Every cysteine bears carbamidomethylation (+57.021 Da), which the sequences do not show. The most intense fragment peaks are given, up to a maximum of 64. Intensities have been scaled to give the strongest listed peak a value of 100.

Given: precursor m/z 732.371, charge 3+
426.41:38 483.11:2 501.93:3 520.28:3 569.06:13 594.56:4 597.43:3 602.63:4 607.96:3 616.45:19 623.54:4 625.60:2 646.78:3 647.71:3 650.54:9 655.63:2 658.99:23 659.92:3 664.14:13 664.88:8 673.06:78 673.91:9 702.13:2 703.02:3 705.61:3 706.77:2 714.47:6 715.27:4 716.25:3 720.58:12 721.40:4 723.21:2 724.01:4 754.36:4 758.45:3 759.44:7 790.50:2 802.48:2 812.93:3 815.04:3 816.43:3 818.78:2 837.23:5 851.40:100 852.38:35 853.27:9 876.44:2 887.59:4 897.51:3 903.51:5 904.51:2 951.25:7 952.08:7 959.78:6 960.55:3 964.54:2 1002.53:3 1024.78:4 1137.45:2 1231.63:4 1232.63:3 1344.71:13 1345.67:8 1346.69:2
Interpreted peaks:
ion	m/z
y6	754.36
y7 +P	851.40
y7^2	426.41
y8 +L	964.54
y10^2 +DN	597.43
b6	790.50
b7 +I	903.51
b8 +V	1002.53
b10 +DN	1231.63
b10^2	616.45
b11 +L	1344.71
b11^2	673.06
b15^2	887.59
b11-H2O^2	664.14
y7 isotope	852.38
b7 isotope	904.51
b10 isotope	1232.63
b11 isotope	1345.67
Peptide matches:
1. NYYVHLIVDNLPCATQFK [very high]
Elemental formula: C101H151N25O28S; Theoretical neutral mass: 2194.0881 Da; Matched intensity: 61%; Cleavages seen: 7 of 17; Protein: Transmembrane 9 superfamily member (A0A8W8J331); Location: 124-141; Taxon: Magallana gigas; Residues the ladder does not order: N1-L6, D9-N10, C13-T15, Q16-K18

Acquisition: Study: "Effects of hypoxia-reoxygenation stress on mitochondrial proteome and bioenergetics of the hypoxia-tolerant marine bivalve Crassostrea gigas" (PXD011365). Source species: Magallana gigas. Experimental condition: material: gill mitochondria; extract: phosphoprotein-enriched mitochondrial proteins. The sample was digested using trypsin. Expect fragment mass errors of up to 0.5 m/z.